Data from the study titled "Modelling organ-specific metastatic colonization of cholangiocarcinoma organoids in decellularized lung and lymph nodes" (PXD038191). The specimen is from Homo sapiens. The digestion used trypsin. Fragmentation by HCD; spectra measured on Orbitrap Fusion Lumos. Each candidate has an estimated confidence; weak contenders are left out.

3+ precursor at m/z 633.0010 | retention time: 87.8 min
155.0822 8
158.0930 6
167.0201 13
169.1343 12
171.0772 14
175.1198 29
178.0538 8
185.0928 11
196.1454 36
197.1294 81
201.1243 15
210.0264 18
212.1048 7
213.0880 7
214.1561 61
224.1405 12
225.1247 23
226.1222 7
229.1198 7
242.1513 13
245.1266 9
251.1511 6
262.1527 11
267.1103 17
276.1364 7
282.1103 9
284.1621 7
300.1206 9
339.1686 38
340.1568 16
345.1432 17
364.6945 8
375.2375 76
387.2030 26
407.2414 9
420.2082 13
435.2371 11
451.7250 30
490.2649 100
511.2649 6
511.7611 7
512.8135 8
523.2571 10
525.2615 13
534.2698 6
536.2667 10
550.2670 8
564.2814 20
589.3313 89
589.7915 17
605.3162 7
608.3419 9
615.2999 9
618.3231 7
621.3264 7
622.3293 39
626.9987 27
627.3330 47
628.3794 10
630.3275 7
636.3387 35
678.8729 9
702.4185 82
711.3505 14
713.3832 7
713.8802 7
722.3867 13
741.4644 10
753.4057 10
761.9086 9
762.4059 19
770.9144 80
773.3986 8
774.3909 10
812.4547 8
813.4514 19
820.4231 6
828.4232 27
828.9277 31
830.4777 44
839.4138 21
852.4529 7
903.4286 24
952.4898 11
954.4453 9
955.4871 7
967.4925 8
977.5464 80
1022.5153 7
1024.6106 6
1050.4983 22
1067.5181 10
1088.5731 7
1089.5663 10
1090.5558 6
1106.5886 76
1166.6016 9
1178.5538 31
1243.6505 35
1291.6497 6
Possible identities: {"QIDPSLHEFQLVDLSR": "99%"}
Formula: C84H133N23O27 | Calculated monoisotopic mass: 1895.9741 Da | Error: +3.7 ppm | Bond coverage: 14 of 15 | Protein match: Basement membrane-specific heparan sulfate proteoglycan core protein (HSPG2, P98160) | Location: 572-587 | Protein's organism: Homo sapiens | Precursor neutral mass: 1895.981 Da | Cleavage: one end was not made by the enzyme | Order not fixed by the main ion series: Q1-I2
Fragment matches: 158.0930 = y1-NH3, 175.1198 = y1, 185.0928 = int PS, 201.1243 = int SL, 213.0880 = int DP, 214.1561 = a2, 224.1405 = b2-H2O, 225.1247 = b2-NH3, 229.1198 = int ID, 242.1513 = b2, 245.1266 = y2-NH3, 251.1511 = int LH, 262.1527 = y2, 267.1103 = int HE, 276.1364 = int FQ, 282.1103 = int DPS-H2O, 300.1206 = int DPS, 339.1686 = b3-H2O, 375.2375 = y3, 387.2030 = b7-H2O^2, 435.2371 = int PSLH, 451.7250 = b8-H2O^2, 490.2649 = y4, 523.2571 = b5-H2O, 525.2615 = b9-H2O^2, 534.2698 = b9^2, 564.2814 = int PSLHE, 589.3313 = y5, 622.3293 = y10^2, 626.9987 = precursor-H2O^3, 627.3330 = precursor-NH3^3, 636.3387 = b6-H2O, 678.8729 = y11^2, 702.4185 = y6, 711.3505 = int PSLHEF, 713.3832 = y12-H2O^2, 713.8802 = y12-NH3^2, 722.3867 = y12^2, 761.9086 = y13-H2O^2, 762.4059 = y13-NH3^2, 770.9144 = y13^2, 773.3986 = b7-H2O, 813.4514 = y7-NH3, 828.4232 = y14^2, 828.9277 = y14^2 iso1, 830.4777 = y7, 903.4286 = b8-NH3, 977.5464 = y8, 1050.4983 = b9-NH3, 1067.5181 = b9, 1088.5731 = y9-H2O, 1089.5663 = y9-NH3, 1106.5886 = y9, 1178.5538 = b10-NH3, 1243.6505 = y10, 1291.6497 = b11-NH3